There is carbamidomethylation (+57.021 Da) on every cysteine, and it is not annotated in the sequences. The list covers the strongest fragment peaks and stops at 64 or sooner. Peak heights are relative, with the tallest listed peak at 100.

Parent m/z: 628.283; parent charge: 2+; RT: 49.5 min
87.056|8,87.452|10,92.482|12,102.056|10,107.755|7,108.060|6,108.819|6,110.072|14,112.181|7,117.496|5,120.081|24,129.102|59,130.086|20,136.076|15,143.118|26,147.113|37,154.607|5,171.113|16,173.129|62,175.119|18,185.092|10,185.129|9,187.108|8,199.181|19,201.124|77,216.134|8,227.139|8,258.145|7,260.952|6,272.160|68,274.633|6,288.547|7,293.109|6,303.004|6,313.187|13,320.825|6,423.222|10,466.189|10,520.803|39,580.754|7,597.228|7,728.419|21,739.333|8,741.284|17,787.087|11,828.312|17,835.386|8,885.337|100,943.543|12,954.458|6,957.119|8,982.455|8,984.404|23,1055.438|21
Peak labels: 175.119 y1, 466.189 y3, 597.228 y4, 741.284 y6, 828.312 y7, 885.337 y8, 984.404 y9, 1055.438 y10, 201.124 b2, 272.160 b3, 173.129 a2, 143.118 int(AV-CO), 171.113 int(AV), 185.129 int(LA)
Possible identities:
1) SLAVGSGSMMCR: confident
Modifications: only the fixed ones; Monoisotopic mass: 1254.5519 Da; Share of listed intensity explained: 49%; Precursor neutral mass: 1254.551 Da; Order not fixed by the main ion series: S1-L2, G7-S8, M10-C11

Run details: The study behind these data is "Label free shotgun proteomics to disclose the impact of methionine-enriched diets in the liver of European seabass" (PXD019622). Source species: Dicentrarchus labrax. Recorded for this sample: material: liver; time: 85 days of feeding. Enzyme used for proteolysis: trypsin. Acquisition instrument: Q Exactive.